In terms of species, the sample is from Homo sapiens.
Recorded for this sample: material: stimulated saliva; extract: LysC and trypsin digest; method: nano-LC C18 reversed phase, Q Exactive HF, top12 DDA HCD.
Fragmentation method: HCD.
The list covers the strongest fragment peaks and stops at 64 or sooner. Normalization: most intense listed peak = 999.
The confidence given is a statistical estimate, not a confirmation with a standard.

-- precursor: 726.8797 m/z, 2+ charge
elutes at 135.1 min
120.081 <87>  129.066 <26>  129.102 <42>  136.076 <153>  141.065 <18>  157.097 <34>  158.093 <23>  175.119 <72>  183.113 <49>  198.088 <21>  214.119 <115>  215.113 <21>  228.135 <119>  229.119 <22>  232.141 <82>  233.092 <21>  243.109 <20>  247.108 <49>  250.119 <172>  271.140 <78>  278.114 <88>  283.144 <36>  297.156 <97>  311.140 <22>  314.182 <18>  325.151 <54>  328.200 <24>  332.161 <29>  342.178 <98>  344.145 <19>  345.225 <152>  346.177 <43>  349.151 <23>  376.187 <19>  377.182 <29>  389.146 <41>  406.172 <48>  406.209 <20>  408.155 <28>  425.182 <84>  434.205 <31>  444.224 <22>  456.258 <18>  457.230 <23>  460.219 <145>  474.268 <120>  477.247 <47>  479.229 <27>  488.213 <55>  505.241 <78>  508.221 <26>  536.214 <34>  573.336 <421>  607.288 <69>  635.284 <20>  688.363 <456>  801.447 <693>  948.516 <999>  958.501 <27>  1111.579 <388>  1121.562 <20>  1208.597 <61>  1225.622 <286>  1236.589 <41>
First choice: AGVNYFLDVELGR (high, 99%)
Monoisotopic mass: 1451.7409 Da; Matched intensity: 85%; Source protein: Cystatin-C (CST3, P01034); Residues: 84-96; Species: Homo sapiens
Matched peaks:
imm F	120.08
b2	129.07
int. GV-CO	129.10
imm Y	136.08
int. GV	157.10
y1-NH3	158.09
y1	175.12
int. VN	214.12
y2-NH3	215.11
b3	228.14
int. LD	229.12
y2	232.14
int. NY-CO	250.12
int. GVN	271.14
int. NY	278.11
int. YF-CO	283.14
int. YF	311.14
a4	314.18
b4-NH3	325.15
y3-NH3	328.20
b4	342.18
int. DVE	344.15
y3	345.23
int. FLD	376.19
int. VNY	377.18
int. NYF	425.18
int. GVNY	434.21
y4-H2O	456.26
int. LDVE	457.23
y4	474.27
a5	477.25
b5-NH3	488.21
b5	505.24
y5	573.34
b6-NH3	635.28
y6	688.36
y7	801.45
y8	948.52
y9	1111.58
y10-NH3	1208.60
y10	1225.62